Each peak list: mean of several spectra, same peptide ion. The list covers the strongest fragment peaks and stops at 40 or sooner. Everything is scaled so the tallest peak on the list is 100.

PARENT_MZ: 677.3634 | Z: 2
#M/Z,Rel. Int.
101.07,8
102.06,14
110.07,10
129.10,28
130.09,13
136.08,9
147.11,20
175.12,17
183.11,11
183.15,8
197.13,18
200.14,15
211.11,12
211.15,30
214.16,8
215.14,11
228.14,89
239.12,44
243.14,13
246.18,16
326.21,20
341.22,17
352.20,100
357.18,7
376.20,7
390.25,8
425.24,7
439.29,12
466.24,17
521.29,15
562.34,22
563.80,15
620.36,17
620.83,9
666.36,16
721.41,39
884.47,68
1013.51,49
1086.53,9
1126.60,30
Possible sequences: {"LNLEYTVMSKR": "99%"}
Modifications: none
Theoretical neutral mass: 1352.7122 Da
Intensity explained: 63%
Peak assignments: 352.20 is y_6-H2O++, 228.14 is b_2+, 884.47 is y_7+, 1013.51 is y_8+, 721.41 is y_6+, 1126.60 is y_9+, 175.12 is y_1+, 341.22 is b_3+, 620.36 is y_5+, 200.14 is a_2+, 521.29 is y_4+, 563.80 is y_9++, 102.06 is Imm-E, 243.14 is int LE, 211.11 is b_2-NH3+, 215.14 is int LE-CO, 136.08 is Imm-Y, 620.83 is y_10++, 390.25 is y_3+, 357.18 is int NLE

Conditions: Source species: Escherichia coli. Fragmentation used: HCD.